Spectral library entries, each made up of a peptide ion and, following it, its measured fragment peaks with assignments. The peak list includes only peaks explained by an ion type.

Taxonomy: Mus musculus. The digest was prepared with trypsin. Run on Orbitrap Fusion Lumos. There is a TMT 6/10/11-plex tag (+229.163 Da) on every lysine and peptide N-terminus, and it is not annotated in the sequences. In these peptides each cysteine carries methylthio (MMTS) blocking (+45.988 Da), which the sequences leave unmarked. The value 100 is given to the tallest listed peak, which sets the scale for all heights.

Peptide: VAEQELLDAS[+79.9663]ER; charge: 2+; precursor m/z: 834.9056
175.119 <6.6> = y1+
230.170 <9.6> = cleaved tag
301.244 <6.2> = a1+
304.162 <3.3> = y2+
329.239 <7.9> = b1+
373.183 <1.3> = y3-H3PO4+
400.276 <4.5> = b2+
444.220 <30.8> = y4-H3PO4+
501.324 <1.2> = a3+
529.319 <6.4> = b3+
559.247 <2.4> = y5-H3PO4+
629.382 <1.0> = a4+
657.377 <4.6> = b4+
672.331 <1.2> = y6-H3PO4+
785.416 <3.7> = y7-H3PO4+
785.917 <100.0> = prec-H3PO4++
871.509 <1.4> = a6+
899.504 <9.2> = b6+
914.458 <1.9> = y8-H3PO4+
1012.587 <5.3> = b7+
1042.516 <3.3> = y9-H3PO4+
1127.614 <17.2> = b8+
1171.558 <2.4> = y10-H3PO4+
1242.596 <7.3> = y11-H3PO4+
1267.674 <1.1> = b10-H3PO4+
1396.705 <1.6> = b11-H3PO4+
Confidence: 0.99

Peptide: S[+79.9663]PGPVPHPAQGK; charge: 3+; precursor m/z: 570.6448
110.071 <8.7> = H immonium
141.102 <7.3> = int(PA-CO)
169.097 <6.2> = int(PA)
207.124 <26.7> = int(PH-CO)
230.170 <20.0> = cleaved tag
235.119 <19.8> = int(PH)
365.227 <24.1> = y5++
376.276 <9.8> = y1+
397.169 <23.3> = b1+
433.297 <26.6> = y2+
482.282 <8.7> = y7++
491.242 <8.1> = b7++
537.986 <9.6> = prec-H3PO4+++
551.243 <23.2> = b3+
561.356 <36.3> = y3+
585.315 <5.2> = int(PGPVPH)
632.393 <28.5> = y4+
649.387 <20.4> = b5-H3PO4+
657.380 <9.9> = y11++
719.369 <15.7> = a5+
729.446 <100.0> = y5+
747.364 <54.8> = b5+
883.499 <12.2> = b7-H3PO4+
963.556 <7.9> = y7+
981.475 <5.3> = b7+
Confidence: 0.99

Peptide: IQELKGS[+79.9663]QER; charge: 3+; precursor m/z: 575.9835
175.119 <4.3> = y1+
230.170 <5.5> = cleaved tag
315.259 <1.1> = a1+
343.254 <2.0> = b1+
432.220 <1.3> = y3+
471.313 <1.5> = b2+
514.806 <2.4> = y7-H3PO4++
535.852 <3.9> = b5++
543.323 <100.0> = prec-H3PO4+++
558.263 <1.0> = y5-H3PO4+
564.363 <1.3> = b6++
598.874 <2.4> = b7-H3PO4++
600.355 <3.1> = b3+
643.356 <3.3> = y9-H3PO4++
662.903 <1.9> = b8-H3PO4++
727.422 <4.6> = b9-H3PO4++
Confidence: 0.99